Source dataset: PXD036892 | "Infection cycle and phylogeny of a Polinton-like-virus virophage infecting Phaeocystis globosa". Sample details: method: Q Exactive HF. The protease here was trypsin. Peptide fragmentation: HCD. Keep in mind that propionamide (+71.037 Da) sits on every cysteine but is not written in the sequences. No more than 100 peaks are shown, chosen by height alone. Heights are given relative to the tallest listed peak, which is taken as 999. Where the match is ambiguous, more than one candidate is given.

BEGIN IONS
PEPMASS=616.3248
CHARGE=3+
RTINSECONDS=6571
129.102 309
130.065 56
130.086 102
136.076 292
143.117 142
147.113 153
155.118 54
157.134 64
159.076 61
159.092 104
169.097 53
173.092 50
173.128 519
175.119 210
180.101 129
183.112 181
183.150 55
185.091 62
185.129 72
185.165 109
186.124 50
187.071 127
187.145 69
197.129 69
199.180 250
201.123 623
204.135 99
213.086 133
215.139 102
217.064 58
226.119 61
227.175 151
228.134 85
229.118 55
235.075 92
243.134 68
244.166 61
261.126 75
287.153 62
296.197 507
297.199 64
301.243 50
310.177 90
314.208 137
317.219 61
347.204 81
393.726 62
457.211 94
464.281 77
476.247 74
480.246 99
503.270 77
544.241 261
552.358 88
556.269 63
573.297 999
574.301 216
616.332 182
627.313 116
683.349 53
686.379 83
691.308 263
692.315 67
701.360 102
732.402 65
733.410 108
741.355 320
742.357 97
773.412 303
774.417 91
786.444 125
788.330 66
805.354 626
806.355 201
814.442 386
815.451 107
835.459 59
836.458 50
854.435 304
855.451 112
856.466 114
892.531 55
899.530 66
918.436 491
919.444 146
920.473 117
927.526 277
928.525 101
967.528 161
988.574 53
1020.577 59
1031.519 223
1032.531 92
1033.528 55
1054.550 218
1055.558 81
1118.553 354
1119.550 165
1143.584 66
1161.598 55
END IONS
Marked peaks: y1 +R at 175.119, y3 +TA at 347.204, y4 +E at 476.247, y5 +P at 573.297, y5++ at 287.153, y6 +L at 686.379, y7 +S at 773.412, b2 +TG at 159.076, b7 at 701.360, b8 +I at 814.442, b9 +L at 927.526, b11 +M[Oxidation]S at 1161.598, y5-NH3 at 556.269, b7-H2O at 683.349, b11-H2O at 1143.584, a8 at 786.444, a9 at 899.530, precursor+++ at 616.332, int. SIL-H2O at 296.197, int. SIL at 314.208, int. SIL-H2O 13C at 297.199, y5 13C at 574.301, y7 13C at 774.417, b8 13C at 815.451, b9 13C at 928.525
Putative peptide: TGGRIESILM[Oxidation]SLPETAR 90%
PTMs: oxidation on M10; Formula: C77H135N23O27S; Monoisotopic mass: 1845.9618 Da; Precursor mass error: -5.0 ppm; Matched intensity: 30%; Cleavages seen: 10 of 16; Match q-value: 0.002; Residues the ladder does not order: T1-G2, G3-S7, T15-A16